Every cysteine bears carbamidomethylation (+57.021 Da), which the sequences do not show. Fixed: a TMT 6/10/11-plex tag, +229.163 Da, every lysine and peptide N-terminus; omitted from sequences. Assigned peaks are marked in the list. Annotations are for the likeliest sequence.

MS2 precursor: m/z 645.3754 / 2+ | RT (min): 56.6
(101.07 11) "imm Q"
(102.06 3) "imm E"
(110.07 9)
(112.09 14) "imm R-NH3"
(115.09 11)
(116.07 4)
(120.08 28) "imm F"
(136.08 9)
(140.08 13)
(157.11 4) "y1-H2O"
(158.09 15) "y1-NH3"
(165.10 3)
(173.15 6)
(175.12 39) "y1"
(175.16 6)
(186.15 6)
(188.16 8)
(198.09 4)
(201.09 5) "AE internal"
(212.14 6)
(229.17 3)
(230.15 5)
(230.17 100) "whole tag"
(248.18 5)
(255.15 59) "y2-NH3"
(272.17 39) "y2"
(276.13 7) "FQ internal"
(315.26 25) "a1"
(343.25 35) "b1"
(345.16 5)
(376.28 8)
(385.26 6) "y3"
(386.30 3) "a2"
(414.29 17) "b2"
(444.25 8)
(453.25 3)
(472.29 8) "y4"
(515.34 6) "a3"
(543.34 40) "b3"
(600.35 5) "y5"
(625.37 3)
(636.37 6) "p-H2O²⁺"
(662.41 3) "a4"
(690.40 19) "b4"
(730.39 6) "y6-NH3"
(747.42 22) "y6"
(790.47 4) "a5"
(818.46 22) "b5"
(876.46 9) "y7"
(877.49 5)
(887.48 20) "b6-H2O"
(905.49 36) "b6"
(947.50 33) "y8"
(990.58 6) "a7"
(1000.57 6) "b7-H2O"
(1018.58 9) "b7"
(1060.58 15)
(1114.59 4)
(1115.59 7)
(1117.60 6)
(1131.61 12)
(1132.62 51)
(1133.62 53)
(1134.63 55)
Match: LAEFQSIPR [high]
Modifications: only the fixed ones | Calculated mass: 1288.7342 Da | Precursor mass error: +1.6 ppm | Backbone bonds with an ion: 8 of 8 | Species: Oreochromis niloticus | Stretches of unproven order: none

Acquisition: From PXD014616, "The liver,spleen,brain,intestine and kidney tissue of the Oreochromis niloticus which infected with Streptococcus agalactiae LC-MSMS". Material from Oreochromis niloticus niloticus was analysed. The protein sample was treated with trypsin for digestion. The fragmentation method was HCD, and the measurements were made on Q Exactive.